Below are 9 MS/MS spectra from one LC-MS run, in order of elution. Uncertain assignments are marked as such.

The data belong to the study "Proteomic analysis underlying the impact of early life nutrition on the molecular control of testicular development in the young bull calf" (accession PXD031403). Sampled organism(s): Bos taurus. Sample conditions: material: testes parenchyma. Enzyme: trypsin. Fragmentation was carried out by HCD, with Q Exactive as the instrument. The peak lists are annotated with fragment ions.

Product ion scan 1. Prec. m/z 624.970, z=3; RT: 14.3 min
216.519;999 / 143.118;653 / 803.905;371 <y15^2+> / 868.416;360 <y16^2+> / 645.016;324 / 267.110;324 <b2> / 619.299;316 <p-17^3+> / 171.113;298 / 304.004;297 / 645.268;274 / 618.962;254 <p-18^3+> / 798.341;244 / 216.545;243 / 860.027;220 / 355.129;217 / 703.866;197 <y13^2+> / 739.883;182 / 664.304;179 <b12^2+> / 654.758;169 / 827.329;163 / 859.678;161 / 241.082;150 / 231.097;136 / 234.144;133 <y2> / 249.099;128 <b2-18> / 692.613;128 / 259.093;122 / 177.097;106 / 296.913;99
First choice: HEEAPGHRPTTNPNTSK
ID confidence: 0.90
Matched intensity: 30%; Cleavages seen: 5 of 16; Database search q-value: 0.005; Taxon: Bos taurus; Observed mass: 1871.888 Da

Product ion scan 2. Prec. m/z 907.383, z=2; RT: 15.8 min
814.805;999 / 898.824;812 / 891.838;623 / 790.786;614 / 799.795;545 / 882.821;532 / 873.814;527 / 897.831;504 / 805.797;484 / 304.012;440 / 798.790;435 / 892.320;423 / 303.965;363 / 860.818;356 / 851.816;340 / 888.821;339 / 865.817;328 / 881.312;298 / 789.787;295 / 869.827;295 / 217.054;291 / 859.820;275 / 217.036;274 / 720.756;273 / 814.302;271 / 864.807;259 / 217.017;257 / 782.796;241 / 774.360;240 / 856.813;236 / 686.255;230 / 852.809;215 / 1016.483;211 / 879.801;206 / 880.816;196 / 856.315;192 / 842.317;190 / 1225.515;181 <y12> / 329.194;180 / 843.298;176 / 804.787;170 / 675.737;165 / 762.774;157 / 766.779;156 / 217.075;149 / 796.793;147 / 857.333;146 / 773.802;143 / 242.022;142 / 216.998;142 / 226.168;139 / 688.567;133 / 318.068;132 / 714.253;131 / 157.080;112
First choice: EESTAASETTEGSQGDSK
ID confidence: 0.60
Observed mass: 1812.751 Da

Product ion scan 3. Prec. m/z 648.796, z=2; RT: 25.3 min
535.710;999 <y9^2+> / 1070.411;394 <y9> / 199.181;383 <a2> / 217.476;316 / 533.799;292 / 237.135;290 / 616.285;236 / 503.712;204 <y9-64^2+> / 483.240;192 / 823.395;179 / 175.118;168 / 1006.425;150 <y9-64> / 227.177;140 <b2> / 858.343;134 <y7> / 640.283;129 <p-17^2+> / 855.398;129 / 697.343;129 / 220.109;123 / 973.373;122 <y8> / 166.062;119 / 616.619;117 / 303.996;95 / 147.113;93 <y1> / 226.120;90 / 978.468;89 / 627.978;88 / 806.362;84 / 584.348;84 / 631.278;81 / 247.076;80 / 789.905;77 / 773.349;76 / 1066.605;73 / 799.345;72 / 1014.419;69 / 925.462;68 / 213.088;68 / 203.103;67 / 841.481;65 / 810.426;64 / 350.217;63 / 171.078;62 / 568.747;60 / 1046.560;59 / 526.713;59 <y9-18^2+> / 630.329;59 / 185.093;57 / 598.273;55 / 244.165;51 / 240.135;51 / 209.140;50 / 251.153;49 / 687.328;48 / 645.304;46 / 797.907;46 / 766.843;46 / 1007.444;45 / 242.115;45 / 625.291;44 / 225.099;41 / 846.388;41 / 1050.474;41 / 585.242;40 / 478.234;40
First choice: IIPDC[Carbamidomethyl]SM[Oxidation]ESTK
ID confidence: 0.90
Matched intensity: 37%; Cleavages seen: 4 of 10; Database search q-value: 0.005; Taxon: Bos taurus; Observed mass: 1295.577 Da

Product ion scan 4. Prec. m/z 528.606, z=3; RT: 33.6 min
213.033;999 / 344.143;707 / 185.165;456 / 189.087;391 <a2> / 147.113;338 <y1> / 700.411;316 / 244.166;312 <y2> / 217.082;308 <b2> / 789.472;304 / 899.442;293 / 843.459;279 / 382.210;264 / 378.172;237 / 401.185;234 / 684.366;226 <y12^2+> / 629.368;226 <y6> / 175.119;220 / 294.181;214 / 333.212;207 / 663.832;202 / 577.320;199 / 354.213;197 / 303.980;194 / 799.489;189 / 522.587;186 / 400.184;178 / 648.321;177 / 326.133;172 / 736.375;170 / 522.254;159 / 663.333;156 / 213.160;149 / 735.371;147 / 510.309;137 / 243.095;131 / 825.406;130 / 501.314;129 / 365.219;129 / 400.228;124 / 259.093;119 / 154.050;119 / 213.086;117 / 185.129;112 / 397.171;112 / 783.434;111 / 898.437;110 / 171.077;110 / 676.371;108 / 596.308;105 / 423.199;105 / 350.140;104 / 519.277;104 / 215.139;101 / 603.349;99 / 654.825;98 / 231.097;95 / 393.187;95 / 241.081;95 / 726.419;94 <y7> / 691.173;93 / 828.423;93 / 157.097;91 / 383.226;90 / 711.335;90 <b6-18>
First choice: SEELRNEPSANIPK
ID confidence: 0.90
Matched intensity: 16%; Cleavages seen: 5 of 13; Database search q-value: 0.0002; Taxon: Bos taurus; Observed mass: 1582.796 Da

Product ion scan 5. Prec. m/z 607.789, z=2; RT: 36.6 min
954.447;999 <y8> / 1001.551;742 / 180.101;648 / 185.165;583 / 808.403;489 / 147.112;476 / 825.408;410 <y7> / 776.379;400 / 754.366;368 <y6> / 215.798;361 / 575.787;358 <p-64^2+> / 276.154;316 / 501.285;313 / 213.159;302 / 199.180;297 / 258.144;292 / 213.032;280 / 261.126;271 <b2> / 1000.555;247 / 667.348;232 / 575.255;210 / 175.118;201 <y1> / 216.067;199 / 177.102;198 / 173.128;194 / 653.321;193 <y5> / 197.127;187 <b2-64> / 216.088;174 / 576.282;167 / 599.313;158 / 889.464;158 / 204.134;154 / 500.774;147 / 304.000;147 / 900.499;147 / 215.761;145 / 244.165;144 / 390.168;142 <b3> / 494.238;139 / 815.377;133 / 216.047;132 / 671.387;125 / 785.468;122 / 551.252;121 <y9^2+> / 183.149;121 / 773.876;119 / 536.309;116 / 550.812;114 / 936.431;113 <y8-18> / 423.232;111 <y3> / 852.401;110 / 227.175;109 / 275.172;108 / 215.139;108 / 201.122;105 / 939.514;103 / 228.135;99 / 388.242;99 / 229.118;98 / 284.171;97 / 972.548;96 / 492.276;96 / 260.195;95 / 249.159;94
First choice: LM[Oxidation]EATTEFTR
ID confidence: 0.99
Matched intensity: 24%; Cleavages seen: 7 of 9; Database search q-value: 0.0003; Taxon: Bos taurus; Observed mass: 1213.563 Da

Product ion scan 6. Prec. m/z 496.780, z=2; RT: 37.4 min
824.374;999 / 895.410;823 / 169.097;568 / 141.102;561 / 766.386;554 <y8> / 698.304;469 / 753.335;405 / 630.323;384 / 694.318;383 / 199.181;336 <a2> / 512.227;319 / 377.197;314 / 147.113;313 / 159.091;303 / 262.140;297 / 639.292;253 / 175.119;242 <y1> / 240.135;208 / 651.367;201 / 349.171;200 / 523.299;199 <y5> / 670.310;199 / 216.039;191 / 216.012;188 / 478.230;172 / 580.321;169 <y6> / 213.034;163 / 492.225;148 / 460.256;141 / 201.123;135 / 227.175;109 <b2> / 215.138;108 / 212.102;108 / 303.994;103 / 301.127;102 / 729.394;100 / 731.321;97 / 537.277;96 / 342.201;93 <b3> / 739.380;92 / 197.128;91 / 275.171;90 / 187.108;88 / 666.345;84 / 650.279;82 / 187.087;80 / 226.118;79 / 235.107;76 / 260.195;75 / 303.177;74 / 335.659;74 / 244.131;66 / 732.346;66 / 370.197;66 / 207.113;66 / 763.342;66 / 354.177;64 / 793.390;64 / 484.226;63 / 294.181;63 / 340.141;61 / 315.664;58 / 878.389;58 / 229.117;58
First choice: LLDAGPGPPR
ID confidence: 0.99
Matched intensity: 14%; Cleavages seen: 5 of 9; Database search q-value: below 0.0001; Taxon: Bos taurus; Observed mass: 991.545 Da
Likely interfering peptide: HYGPGWVSM[Oxidation]ANAGK (3+), giving y1 147.11, y3 275.17, b2 301.13, b5 512.23, y7 694.32, b6 698.30, y8 793.39

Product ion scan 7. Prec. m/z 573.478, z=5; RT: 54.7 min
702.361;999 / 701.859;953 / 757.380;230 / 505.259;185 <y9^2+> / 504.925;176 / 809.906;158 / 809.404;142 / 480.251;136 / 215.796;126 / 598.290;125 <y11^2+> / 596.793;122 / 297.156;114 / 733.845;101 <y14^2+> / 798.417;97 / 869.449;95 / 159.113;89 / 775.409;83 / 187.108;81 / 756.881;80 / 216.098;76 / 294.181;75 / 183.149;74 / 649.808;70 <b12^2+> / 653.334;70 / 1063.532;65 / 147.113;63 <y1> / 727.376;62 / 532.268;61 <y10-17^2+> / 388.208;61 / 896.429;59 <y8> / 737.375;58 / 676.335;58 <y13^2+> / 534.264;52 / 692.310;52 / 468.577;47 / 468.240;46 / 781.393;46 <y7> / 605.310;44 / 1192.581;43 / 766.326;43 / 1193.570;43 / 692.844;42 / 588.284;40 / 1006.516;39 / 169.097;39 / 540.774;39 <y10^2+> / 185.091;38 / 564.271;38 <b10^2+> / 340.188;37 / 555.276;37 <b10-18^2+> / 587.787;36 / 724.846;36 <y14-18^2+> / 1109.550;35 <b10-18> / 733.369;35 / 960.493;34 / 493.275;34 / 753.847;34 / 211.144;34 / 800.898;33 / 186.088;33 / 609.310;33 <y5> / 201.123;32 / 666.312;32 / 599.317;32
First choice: YSVLQQHAEANGVDGVDALDTASHTHK
ID confidence: 0.90
Matched intensity: 16%; Cleavages seen: 11 of 26; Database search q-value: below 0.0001; Taxon: Bos taurus; Observed mass: 2862.354 Da

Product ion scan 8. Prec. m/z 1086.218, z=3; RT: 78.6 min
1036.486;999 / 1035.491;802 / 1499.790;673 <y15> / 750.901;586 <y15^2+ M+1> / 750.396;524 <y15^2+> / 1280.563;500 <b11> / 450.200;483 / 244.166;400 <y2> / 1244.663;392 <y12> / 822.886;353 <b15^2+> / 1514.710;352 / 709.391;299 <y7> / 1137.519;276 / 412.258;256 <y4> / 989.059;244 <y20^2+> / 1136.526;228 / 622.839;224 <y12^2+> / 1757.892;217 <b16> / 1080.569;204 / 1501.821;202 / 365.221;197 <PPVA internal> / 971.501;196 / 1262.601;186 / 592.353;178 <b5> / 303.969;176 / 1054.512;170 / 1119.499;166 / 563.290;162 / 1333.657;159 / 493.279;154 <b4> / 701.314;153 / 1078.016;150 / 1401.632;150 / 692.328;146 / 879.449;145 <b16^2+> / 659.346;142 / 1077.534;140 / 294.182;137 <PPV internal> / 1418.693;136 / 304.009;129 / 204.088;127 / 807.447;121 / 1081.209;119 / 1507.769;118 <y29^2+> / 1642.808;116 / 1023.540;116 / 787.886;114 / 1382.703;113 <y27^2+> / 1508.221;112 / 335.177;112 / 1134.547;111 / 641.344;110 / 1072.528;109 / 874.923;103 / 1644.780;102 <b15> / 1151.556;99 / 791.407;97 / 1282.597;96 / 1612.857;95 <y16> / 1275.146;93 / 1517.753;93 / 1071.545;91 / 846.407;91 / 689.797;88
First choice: ELLHVGDEEEEPPVALPSAPSTHLPAEPAPK
ID confidence: 0.90
Matched intensity: 42%; Cleavages seen: 10 of 30; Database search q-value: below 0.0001; Taxon: Bos taurus; Observed mass: 3255.632 Da

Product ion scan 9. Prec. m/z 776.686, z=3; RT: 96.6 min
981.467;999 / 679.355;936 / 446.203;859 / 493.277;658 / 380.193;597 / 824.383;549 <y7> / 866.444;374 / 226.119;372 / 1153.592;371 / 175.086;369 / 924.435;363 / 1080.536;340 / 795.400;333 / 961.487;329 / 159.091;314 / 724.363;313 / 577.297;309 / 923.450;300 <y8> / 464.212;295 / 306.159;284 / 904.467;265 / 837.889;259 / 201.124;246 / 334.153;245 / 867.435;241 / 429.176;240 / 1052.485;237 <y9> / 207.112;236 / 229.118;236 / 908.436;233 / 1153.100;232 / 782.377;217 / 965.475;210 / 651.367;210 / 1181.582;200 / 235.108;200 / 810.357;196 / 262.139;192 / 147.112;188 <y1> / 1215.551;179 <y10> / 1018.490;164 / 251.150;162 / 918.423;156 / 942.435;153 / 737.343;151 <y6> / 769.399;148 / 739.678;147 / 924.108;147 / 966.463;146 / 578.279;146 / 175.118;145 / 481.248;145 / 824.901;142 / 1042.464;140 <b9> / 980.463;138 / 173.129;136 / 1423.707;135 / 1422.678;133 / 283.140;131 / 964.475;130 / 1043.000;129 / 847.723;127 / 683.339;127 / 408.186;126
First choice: VAIDAFYM[Oxidation]DAYEVSNAEFEK
ID confidence: 0.90
Matched intensity: 10%; Cleavages seen: 7 of 19; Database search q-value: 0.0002; Taxon: Bos taurus; Observed mass: 2327.036 Da